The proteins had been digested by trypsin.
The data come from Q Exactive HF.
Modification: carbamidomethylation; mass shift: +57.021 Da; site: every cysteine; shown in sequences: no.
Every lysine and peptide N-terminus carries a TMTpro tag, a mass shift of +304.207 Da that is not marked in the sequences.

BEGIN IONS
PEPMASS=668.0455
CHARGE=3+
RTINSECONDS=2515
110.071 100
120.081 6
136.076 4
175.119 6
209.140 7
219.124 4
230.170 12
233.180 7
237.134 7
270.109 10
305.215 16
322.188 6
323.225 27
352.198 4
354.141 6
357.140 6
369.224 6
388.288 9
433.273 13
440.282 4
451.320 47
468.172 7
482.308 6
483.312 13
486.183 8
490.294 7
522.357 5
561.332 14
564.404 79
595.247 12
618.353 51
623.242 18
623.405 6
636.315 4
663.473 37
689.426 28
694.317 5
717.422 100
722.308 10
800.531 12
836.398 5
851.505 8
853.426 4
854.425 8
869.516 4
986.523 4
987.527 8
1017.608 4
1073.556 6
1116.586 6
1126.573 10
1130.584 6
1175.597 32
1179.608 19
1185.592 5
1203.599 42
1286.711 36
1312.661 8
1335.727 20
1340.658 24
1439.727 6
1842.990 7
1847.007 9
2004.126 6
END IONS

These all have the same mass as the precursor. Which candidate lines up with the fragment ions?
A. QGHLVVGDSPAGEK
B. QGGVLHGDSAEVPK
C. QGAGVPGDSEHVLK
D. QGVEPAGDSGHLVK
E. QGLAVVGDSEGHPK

Choose C, QGAGVPGDSEHVLK. A count of matched b and y ions gives 3 for A, 3 for B, 11 for C, 5 for D and 5 for E.

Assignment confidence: confident, 99%
Interpreted peaks: [(110.071, "imm. H"), (209.140, "internal-HV-28"), (237.134, "internal-HV"), (270.109, "internal-PGD"), (305.215, "tag ion"), (354.141, "internal-SEH"), (357.140, "internal-PGDS"), (433.273, "b1"), (451.320, "y1"), (486.183, "internal-PGDSE"), (490.294, "b2"), (561.332, "b3"), (564.404, "y2"), (618.353, "b4"), (623.242, "internal-PGDSEH"), (663.473, "y3"), (689.426, "a5"), (717.422, "b5"), (800.531, "y4"), (986.523, "b8"), (1073.556, "b9")]